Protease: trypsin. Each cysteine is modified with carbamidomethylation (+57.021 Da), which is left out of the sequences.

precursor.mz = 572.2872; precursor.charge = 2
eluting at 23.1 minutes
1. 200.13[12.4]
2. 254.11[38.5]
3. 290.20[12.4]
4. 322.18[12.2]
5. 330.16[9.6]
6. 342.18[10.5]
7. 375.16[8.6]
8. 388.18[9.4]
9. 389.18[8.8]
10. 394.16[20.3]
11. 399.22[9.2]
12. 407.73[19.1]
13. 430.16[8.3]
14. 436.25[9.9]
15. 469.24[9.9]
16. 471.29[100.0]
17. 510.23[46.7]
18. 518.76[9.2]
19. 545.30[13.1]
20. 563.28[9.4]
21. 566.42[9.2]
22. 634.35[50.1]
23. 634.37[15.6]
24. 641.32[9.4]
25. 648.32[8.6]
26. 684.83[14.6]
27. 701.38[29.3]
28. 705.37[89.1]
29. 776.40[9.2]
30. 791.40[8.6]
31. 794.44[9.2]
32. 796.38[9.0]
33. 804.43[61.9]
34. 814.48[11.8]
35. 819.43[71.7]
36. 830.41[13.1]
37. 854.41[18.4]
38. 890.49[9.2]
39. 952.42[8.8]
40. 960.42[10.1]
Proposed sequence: [Gln->pyro-Glu]-QAAANAYPQVK
Certainty: highly likely, 90%
Lower-ranked matches: nothing close
Modifications: cyclisation to pyroglutamate on the N-terminus
Calculated monoisotopic mass: 1142.5720 Da
Share of listed intensity explained: 37%
Bonds covered: 4 of 10
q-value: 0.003
Precursor neutral mass: 1142.560 Da
Fragment matches: 471.29 [y4] | 819.43 [y7] | 634.35 [y5] | 510.23 [b6] | 254.11 [b3] | 563.28 [parent-H2O^2+]